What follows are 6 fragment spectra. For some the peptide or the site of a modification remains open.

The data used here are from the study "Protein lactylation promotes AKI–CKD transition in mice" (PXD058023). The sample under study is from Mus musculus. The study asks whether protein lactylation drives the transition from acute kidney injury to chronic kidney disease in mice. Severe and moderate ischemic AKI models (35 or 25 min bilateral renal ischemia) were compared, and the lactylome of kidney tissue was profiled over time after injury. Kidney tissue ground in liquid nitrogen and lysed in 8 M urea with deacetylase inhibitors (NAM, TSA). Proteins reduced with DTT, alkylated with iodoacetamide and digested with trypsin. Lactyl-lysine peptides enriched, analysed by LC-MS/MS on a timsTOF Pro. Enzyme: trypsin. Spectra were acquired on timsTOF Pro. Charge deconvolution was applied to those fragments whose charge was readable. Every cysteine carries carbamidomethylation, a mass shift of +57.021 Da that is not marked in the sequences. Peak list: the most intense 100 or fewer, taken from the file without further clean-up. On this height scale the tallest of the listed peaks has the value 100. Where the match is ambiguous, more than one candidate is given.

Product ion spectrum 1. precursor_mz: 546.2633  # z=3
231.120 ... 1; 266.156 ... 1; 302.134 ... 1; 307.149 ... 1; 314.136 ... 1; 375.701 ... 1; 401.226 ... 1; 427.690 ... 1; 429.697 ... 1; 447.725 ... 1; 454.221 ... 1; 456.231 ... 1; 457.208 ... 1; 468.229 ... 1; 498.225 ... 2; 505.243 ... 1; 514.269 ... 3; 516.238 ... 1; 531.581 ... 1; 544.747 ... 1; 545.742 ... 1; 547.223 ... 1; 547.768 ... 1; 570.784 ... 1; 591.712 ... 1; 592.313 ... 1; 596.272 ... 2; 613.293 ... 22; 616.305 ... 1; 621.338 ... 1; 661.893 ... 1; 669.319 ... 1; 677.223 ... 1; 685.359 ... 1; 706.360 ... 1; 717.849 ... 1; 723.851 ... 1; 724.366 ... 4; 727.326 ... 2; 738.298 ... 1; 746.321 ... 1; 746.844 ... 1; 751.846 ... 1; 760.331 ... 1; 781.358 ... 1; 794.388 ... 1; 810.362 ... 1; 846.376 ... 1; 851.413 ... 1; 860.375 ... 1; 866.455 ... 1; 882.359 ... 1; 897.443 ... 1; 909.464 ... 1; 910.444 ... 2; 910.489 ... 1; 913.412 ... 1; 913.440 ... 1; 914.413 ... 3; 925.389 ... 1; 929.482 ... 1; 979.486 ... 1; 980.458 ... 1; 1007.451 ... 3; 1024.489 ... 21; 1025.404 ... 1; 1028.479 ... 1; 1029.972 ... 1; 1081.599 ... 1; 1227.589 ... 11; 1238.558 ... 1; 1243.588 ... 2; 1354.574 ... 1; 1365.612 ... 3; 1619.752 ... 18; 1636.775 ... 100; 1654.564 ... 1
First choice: KHEK(+86.04)DWNPDEPR
Estimated confidence: less likely
Next best: K(+86.04)HEKDWNPDEPR (less likely)
Assigned peaks (best match):
- 307.149: y5++
- 457.208: y7++
- 516.238: y4
- 592.313: b4-NH3
- 596.272: y5-NH3
- 613.293: y5
- 706.360: b5-H2O
- 724.366: b5
- 910.444: b6
- 913.412: y7
- 1024.489: b7
- 1365.612: b10
- 1636.775: parent

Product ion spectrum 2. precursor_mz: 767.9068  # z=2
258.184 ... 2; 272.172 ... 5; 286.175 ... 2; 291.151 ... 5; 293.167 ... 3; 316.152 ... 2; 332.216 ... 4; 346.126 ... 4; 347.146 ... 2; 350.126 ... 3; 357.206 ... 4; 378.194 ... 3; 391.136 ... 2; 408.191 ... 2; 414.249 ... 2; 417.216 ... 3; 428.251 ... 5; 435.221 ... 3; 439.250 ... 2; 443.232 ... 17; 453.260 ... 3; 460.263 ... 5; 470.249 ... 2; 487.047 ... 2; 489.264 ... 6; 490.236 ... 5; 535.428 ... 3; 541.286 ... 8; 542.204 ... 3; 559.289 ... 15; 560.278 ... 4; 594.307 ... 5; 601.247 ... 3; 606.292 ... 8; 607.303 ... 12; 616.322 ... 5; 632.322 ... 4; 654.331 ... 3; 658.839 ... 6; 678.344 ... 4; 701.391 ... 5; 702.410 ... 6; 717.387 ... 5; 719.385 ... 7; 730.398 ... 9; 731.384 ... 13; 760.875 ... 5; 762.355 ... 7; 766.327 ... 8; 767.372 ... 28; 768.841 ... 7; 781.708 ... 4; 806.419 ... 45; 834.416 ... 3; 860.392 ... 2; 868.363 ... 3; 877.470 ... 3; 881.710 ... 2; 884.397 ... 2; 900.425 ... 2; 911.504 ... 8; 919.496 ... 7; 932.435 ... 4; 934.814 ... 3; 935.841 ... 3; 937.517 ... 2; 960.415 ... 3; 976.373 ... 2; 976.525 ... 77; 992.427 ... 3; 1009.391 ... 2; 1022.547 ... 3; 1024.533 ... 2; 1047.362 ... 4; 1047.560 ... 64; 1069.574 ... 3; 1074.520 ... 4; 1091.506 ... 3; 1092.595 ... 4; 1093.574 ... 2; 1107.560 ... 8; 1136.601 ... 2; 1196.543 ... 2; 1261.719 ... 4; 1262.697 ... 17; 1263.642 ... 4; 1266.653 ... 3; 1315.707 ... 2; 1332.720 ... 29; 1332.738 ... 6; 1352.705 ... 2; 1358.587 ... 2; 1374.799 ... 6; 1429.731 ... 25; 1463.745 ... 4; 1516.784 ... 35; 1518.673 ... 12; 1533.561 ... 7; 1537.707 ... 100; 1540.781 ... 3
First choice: AMAK(+86.04)AGLSLYGNPR
Estimated confidence: highly likely
Modified residues: hydroxyisobutyrylation on K4
Elemental formula: C67H111N19O20S
Precursor error: +1.1 ppm
Matched intensity: 39%
Bonds covered: 10 of 13
Assigned peaks:
- 272.172: y2
- 286.175: internal AK(+86.04)
- 417.216: internal MAK(+86.04)
- 443.232: y4
- 470.249: b4-H2O
- 541.286: b5-H2O
- 559.289: b5
- 606.292: y5
- 616.322: b6
- 632.322: b12++
- 719.385: y6
- 806.419: y7
- 911.504: b9-H2O
- 919.496: y8
- 976.525: y9
- 1047.560: y10
- 1092.595: b10
- 1263.642: b12
- 1315.707: y12-NH3
- 1332.720: y12
- 1463.745: y13

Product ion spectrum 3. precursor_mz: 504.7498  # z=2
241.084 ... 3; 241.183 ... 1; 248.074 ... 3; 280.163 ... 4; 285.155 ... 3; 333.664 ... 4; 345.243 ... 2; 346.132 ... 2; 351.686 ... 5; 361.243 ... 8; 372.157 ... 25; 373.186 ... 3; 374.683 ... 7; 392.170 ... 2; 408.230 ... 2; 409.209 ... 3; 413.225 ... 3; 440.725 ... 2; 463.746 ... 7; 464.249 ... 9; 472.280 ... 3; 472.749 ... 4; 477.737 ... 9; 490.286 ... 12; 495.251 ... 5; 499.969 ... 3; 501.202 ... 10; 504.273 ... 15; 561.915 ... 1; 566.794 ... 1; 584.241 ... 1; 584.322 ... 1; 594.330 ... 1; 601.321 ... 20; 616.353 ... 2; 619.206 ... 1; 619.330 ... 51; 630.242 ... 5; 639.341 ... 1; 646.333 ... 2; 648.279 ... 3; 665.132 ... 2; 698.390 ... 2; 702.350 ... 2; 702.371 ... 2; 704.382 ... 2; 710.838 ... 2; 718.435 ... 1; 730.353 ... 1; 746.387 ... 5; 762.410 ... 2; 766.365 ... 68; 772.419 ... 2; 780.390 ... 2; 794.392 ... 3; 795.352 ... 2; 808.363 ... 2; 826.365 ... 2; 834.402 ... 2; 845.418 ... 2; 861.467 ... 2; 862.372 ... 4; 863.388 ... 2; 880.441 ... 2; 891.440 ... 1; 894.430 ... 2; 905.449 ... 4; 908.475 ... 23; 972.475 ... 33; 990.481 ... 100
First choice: ELM(+15.99)EEK(+86.04)K
Estimated confidence: more likely than not
Next best: ELM(+15.99)EEKK(+86.04) (less likely)
Protein match: Talin-1 (Tln1, P26039)
Location: 132-138
Assigned peaks (best match):
- 361.243: y2
- 372.157: b3-H2O
- 374.683: y5-H2O++
- 472.280: y3-H2O
- 472.749: parent-CH4SO++
- 490.286: y3
- 501.202: b4-H2O
- 601.321: y4-H2O
- 619.330: y4
- 630.242: b5-H2O
- 766.365: y5

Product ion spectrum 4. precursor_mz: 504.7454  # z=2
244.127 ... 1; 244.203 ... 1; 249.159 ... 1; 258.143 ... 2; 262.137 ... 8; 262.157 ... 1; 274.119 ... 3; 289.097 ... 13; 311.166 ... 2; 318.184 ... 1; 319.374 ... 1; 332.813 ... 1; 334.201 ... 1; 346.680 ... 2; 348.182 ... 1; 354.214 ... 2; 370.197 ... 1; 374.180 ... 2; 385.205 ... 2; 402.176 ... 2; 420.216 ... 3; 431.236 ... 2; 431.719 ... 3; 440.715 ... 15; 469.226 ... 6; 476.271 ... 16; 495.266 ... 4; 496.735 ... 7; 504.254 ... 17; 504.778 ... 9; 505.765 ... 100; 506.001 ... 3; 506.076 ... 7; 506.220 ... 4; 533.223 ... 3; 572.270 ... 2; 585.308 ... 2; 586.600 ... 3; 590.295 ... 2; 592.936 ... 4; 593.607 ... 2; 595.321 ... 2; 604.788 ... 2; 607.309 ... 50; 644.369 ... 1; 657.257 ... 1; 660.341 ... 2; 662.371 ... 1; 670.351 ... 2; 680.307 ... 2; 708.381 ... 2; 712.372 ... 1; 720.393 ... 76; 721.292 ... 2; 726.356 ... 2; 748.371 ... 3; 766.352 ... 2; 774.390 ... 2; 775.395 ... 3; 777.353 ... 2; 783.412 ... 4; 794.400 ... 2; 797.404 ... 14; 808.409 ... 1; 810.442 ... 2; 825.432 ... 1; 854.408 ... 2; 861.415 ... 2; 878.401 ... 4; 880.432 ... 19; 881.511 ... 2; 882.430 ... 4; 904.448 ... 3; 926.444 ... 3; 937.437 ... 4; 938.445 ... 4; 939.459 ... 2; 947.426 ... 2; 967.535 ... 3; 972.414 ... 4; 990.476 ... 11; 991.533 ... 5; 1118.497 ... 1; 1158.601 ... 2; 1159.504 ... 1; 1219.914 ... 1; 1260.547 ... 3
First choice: AGCLMK(+86.04)DK
Estimated confidence: highly likely
Modified residues: hydroxyisobutyrylation on K6
Elemental formula: C41H73N11O14S2
Precursor error: -1.7 ppm
Matched intensity: 43%
Bonds covered: 6 of 7
Protein match: D-beta-hydroxybutyrate dehydrogenase, mitochondrial (Bdh1, Q80XN0)
Location: 84-91
Assigned peaks:
- 244.127: y2-H2O
- 262.137: y2
- 274.119: internal CL
- 289.097: b3
- 374.180: b6++
- 402.176: b4
- 431.719: y6-H2O++
- 440.715: y6++
- 469.226: y7++
- 476.271: y3
- 533.223: b5
- 590.295: y4-NH3
- 607.309: y4
- 720.393: y5
- 880.432: y6
- 937.437: y7
- 938.445: y7 13C

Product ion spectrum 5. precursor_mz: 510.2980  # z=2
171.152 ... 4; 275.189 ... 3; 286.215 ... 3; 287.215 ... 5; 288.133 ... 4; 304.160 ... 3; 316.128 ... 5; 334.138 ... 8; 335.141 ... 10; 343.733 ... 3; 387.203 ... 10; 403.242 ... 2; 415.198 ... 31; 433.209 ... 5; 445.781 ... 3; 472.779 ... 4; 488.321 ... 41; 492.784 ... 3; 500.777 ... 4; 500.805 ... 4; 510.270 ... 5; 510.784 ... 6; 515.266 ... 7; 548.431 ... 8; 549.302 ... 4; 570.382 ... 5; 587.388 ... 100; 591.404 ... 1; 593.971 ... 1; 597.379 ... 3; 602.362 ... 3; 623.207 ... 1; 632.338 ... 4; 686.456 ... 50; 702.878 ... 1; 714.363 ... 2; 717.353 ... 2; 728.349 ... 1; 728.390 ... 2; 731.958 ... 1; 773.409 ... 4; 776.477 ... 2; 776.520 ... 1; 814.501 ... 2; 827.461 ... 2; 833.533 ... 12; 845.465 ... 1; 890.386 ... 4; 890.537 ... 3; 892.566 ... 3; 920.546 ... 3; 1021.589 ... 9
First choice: EGFVVK(+86.04)VR
Estimated confidence: highly likely
Modified residues: hydroxyisobutyrylation on K6
Elemental formula: C47H78N12O13
Precursor error: +0.3 ppm
Matched intensity: 65%
Bonds covered: 6 of 7
Assigned peaks:
- 316.128: b3-H2O
- 334.138: b3
- 343.733: y5++
- 415.198: b4-H2O
- 433.209: b4
- 445.781: y7++
- 488.321: y3
- 587.388: y4
- 686.456: y5
- 728.390: b6-H2O
- 827.461: b7-H2O
- 833.533: y6
- 845.465: b7
- 890.537: y7

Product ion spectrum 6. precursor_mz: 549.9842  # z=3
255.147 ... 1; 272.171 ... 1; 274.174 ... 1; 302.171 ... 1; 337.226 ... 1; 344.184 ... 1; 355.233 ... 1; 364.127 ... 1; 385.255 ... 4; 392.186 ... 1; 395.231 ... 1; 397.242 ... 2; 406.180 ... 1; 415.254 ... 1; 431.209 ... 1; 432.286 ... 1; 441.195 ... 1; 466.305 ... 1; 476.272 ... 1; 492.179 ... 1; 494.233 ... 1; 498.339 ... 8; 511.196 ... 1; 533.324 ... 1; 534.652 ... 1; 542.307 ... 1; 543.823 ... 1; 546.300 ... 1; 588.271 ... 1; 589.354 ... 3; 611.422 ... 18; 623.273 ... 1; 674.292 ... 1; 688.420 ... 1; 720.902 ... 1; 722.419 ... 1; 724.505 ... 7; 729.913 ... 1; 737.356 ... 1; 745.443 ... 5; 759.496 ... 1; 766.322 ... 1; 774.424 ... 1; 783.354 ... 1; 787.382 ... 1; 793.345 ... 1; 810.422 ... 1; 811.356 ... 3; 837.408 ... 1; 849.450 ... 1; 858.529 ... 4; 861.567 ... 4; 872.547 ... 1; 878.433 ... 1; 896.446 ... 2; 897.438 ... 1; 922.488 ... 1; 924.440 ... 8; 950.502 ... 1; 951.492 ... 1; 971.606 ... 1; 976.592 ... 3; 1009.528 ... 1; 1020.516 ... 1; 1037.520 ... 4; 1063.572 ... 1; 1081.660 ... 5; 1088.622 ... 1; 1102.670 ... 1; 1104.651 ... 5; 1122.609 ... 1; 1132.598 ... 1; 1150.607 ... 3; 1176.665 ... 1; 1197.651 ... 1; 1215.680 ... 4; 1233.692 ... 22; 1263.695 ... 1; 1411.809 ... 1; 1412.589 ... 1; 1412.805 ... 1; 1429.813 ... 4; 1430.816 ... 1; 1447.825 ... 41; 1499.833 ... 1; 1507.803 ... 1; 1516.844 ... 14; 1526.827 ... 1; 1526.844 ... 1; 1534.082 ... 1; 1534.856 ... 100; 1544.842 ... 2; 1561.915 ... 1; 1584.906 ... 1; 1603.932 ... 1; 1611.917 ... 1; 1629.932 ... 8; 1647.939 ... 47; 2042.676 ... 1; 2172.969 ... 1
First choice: ISK(+86.04)EQDHIIIIPR
Estimated confidence: more likely than not
Assigned peaks:
- 255.147: y2-NH3
- 272.171: y2
- 274.174: internal SK(+86.04)-CO
- 302.171: internal SK(+86.04)
- 385.255: y3
- 397.242: b3-H2O
- 415.254: b3
- 494.233: internal QDHI
- 498.339: y4
- 543.823: y9-H2O++
- 611.422: y5
- 724.505: y6
- 787.382: b6
- 861.567: y7
- 896.446: a7
- 924.440: b7
- 976.592: y8
- 1009.528: a8
- 1037.520: b8
- 1104.651: y9
- 1122.609: a9
- 1132.598: b9-H2O
- 1150.607: b9
- 1215.680: y10-H2O
- 1233.692: y10
- 1263.695: b10
- 1429.813: y11-H2O
- 1430.816: y11-H2O 13C
- 1447.825: y11
- 1516.844: y12-H2O
- 1534.856: y12
- 1647.939: parent